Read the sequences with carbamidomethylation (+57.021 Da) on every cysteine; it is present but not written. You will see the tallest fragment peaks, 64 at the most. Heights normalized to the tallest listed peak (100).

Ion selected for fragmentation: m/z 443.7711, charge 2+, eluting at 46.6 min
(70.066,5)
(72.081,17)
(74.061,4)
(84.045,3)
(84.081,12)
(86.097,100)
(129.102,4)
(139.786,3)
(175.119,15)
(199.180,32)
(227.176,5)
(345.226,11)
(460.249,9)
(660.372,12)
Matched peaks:
mz,ion
175.119,y1
345.226,y3
460.249,y4
660.372,y6
227.176,b2
199.180,a2
72.081,immonium V
74.061,immonium T
86.097,immonium L/I
Possible sequences:
1. LLTVDAVR	99%
Modifications: none
Molecular formula: C39H71N11O12
Monoisotopic mass: 885.5284 Da
Mass error: -0.8 ppm
Cleavages seen: 4 of 7
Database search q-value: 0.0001
Observed mass: 885.528 Da

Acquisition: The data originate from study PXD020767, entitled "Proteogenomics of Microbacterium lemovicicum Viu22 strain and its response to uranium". Sampled organism(s): Microbacterium sp. LEw-1055. Recorded for this sample: strain: Viu22. Digestion: trypsin. Analysis was carried out on Q Exactive HF.